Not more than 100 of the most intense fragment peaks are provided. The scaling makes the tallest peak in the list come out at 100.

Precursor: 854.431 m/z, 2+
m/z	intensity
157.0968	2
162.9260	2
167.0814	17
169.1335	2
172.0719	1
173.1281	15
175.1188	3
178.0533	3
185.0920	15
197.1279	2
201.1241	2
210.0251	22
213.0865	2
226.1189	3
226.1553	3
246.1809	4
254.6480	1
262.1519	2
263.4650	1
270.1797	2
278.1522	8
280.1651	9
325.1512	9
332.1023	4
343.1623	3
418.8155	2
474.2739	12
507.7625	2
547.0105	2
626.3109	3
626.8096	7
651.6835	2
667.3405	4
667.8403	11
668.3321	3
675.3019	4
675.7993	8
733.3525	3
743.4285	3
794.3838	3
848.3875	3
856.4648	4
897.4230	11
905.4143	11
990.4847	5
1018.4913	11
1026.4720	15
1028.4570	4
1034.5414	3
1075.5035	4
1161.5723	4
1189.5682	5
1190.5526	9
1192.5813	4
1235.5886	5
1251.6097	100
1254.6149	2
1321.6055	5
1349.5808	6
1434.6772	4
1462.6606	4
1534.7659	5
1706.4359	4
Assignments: 246.1809 y2 | 848.3875 b8 | 905.4143 b9 | 1018.4913 b10 | 1075.5035 b11 | 1189.5682 b12 | 1349.5808 b13 | 675.3019 b13++ | 1462.6606 b14 | 1434.6772 a14
Rank 1: AGAEREFSGLGNC(cam)LVK, probability 90%
Theoretical neutral mass: 1706.8410 Da | Explained intensity: 13% | Cleavages seen: 7 of 15 | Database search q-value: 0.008 | Residues whose order the peaks leave open: A1-S8, V15-K16

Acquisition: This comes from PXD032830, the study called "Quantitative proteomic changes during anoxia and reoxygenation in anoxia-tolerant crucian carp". Recorded for this sample: organism: Carassius carassius. The protein sample was treated with trypsin for digestion. Instrument | Q Exactive.